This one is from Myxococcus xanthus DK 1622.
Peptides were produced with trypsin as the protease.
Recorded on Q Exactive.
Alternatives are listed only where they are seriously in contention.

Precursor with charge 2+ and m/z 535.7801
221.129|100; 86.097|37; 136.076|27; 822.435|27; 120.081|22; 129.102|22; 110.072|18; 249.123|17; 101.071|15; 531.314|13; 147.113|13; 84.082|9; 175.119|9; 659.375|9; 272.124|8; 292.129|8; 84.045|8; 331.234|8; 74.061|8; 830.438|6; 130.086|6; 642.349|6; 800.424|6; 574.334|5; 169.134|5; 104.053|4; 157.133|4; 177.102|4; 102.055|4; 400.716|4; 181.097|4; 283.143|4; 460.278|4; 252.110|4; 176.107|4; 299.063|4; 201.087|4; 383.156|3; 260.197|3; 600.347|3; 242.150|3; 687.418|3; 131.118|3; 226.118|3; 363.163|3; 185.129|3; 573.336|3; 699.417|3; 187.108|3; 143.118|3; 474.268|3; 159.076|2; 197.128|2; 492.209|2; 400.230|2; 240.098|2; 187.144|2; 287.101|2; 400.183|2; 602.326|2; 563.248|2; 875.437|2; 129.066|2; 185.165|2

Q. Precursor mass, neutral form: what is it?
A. Multiplying (m/z − 1.00728) by 2 gives a neutral mass of 1069.546 Da.

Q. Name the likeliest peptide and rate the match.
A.
1) TFYQAEALK [99%]

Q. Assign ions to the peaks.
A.
221.129: a2
86.097: imm L/I
136.076: imm Y
822.435: y7
120.081: imm F
129.102: y1-H2O
249.123: b2
101.071: imm Q
531.314: y5
147.113: y1
84.082: imm K-NH3
659.375: y6
272.124: int AEA
292.129: int YQ
84.045: imm E-H2O
331.234: y3
74.061: a1
130.086: y1-NH3
642.349: y6-NH3
157.133: int AL-CO
102.055: imm E
460.278: y4
201.087: int AE
260.197: y2
185.129: int AL
492.209: int YQAE
400.183: int QAEA

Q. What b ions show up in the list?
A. b2.

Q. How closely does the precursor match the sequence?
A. m/z calculated: 535.7795. Resulting error: +1.2 ppm.